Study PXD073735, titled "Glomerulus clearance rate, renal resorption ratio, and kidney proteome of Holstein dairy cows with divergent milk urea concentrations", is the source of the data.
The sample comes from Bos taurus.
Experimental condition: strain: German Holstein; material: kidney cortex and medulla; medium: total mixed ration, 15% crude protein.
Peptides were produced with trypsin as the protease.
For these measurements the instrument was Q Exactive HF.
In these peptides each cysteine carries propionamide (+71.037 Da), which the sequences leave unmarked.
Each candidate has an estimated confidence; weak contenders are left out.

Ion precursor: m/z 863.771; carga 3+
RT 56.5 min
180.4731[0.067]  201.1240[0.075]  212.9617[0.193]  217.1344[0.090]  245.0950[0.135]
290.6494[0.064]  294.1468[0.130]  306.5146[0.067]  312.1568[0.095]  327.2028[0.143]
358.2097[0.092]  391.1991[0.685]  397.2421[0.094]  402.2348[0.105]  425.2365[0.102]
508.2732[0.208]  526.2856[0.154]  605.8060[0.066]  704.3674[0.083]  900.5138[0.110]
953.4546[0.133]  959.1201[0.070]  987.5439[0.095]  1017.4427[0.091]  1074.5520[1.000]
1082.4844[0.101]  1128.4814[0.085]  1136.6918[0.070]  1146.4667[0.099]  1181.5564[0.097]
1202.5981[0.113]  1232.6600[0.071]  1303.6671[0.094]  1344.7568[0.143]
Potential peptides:
1) SKGVTVQTVSPFLVETNM(ox)TYPM(ox)K (0.90)
PTMs: oxidation on M18 and oxidation on M22; Chemical formula: C114H185N27O37S2; Calculated monoisotopic mass: 2588.2866 Da; Backbone bonds with an ion: 7 of 22; Precursor neutral mass: 2588.291 Da; Residues whose order the peaks leave open: S1-V9, P11-L13, T16-Y20, M22-K23
Annotated peaks:
m/z 294.15: y2
m/z 327.20: y3-64
m/z 358.21: internal PFL
m/z 391.20: y3
m/z 900.51: b9
m/z 987.54: b10
m/z 1017.44: y8
m/z 1082.48: y9-64
m/z 1146.47: y9
m/z 1344.76: b13